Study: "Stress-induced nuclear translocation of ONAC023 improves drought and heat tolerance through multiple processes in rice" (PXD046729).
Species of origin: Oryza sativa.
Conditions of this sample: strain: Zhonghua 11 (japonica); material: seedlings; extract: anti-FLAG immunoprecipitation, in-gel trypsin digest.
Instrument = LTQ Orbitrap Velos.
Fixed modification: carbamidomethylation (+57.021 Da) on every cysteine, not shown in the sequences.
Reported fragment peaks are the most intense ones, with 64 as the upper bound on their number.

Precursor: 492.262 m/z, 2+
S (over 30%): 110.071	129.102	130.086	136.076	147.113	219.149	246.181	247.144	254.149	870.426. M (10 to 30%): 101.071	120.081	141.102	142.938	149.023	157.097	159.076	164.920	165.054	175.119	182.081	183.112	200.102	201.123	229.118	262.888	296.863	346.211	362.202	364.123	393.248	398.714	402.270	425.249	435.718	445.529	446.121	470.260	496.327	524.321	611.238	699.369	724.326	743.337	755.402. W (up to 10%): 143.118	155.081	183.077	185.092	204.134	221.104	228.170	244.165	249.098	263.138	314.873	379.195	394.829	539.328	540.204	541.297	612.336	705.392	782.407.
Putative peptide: LDM(ox)KSFVK, 0.99
PTMs: oxidation on M3
Molecular formula: C44H74N10O13S
Calculated monoisotopic mass: 982.5158 Da
Share of listed intensity explained: 32%
Backbone bonds with an ion: 5 of 7
Measured neutral mass: 982.509 Da
Order taken from the database: M3-S5
What each peak is:
147.11: y(1)
246.18: y(2)
393.25: y(3)
755.40: y(6)
870.43: y(7)
435.72: y(7)++
229.12: b(2)
129.10: y(1)-H2O
130.09: y(1)-NH3
228.17: y(2)-H2O
201.12: a(2)
120.08: imm. F